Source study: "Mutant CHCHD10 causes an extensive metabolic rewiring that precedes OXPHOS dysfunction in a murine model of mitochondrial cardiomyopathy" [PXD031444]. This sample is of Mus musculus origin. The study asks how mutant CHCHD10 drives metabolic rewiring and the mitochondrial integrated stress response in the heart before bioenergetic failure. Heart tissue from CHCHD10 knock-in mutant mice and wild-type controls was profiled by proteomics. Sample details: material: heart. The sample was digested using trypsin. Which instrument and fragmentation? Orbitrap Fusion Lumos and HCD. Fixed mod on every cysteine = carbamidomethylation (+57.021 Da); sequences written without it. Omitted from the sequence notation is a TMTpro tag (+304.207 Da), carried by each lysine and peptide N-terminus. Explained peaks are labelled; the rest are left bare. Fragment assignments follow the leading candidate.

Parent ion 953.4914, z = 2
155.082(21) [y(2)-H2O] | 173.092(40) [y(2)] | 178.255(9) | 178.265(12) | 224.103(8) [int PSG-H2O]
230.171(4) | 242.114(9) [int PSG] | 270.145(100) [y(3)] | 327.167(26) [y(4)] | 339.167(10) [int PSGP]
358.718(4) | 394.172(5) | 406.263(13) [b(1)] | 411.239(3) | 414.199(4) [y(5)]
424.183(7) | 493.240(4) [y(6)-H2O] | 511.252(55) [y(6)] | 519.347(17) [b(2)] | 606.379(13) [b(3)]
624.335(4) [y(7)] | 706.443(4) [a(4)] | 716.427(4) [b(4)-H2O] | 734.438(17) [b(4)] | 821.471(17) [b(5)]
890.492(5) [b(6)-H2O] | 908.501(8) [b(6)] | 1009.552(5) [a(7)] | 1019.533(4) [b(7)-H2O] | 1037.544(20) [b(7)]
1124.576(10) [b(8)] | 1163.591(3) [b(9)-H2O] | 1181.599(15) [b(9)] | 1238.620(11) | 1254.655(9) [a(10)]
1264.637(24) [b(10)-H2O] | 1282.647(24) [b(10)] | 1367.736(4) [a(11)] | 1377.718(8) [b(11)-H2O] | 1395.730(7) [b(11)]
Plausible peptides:
1) TLSQSSESGTLPSGPPG | 0.99
Chemical formula: C74[13C]7H133N19[15N]2O31; Theoretical neutral mass: 1904.9652 Da; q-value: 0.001; Source protein: Protein NDRG2 (Ndrg2, Q9QYG0); Position in protein: 348-364; Protein's organism: Mus musculus; Precursor neutral mass: 1904.968 Da; Peptide ends: one end was not made by the enzyme